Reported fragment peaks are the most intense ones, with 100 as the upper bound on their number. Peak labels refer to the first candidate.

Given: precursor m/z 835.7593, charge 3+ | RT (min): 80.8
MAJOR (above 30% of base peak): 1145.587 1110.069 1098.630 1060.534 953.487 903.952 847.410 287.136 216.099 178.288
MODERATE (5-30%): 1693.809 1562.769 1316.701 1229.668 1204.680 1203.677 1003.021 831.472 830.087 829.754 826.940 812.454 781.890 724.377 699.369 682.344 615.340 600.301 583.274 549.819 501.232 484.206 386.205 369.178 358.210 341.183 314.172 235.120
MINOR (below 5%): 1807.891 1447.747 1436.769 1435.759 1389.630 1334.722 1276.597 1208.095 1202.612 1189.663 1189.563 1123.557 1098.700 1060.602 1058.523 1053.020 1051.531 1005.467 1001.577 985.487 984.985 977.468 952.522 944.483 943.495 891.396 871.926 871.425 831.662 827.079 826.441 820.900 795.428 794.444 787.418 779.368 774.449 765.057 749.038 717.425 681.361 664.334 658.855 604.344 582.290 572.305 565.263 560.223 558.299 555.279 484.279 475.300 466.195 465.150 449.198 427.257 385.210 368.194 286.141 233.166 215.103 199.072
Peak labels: [(475.300, "y4"), (604.344, "y5"), (717.425, "y6"), (774.449, "y7"), (831.472, "y8"), (1001.577, "y10"), (1098.630, "y11"), (549.819, "y11++"), (1229.668, "y12"), (615.340, "y12++"), (1316.701, "y13"), (658.855, "y13++"), (1447.747, "y14"), (724.377, "y14++"), (1562.769, "y15"), (781.890, "y15++"), (1693.809, "y16"), (847.410, "y16++"), (903.952, "y17++"), (953.487, "y18++"), (1003.021, "y19++"), (1060.534, "y20++"), (1110.069, "y21++"), (1145.587, "y22++"), (1202.612, "y23++"), (216.099, "b2"), (287.136, "b3"), (386.205, "b4"), (501.232, "b5"), (600.301, "b6"), (699.369, "b7"), (812.454, "b8"), (943.495, "b9"), (1058.523, "b10"), (1189.563, "b11"), (1276.597, "b12"), (944.483, "y18-H2O++"), (1051.531, "y20-H2O++"), (199.072, "b2-NH3"), (368.194, "b4-H2O"), (369.178, "b4-NH3"), (484.206, "b5-NH3"), (582.290, "b6-H2O"), (583.274, "b6-NH3"), (681.361, "b7-H2O"), (682.344, "b7-NH3"), (794.444, "b8-H2O"), (795.428, "b8-NH3"), (1389.630, "b13-H2O"), (358.210, "a4"), (572.305, "a6"), (829.754, "prec-H2O+++"), (830.087, "prec-NH3+++"), (215.103, "int. VD"), (286.141, "int. AVD"), (314.172, "int. VDV"), (385.210, "int. AVDV"), (427.257, "int. DVVL"), (465.150, "int. MDMS")]
Putative IDs: {"TNAVDVVLMDMSMPGIGGLEATRK": "99%"}
Mods: none
Theoretical neutral mass: 2504.2437 Da
Precursor mass error: +4.9 ppm
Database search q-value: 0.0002
Order taken from the database: G15-I16, A21-K24

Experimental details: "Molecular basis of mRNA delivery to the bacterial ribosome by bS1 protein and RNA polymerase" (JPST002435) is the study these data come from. Sample origin: Escherichia coli. The sample: fraction: peptide SEC fraction 7. Digestion protease: trypsin. Peptides were fragmented with HCD and the spectra were recorded on Orbitrap Fusion Lumos.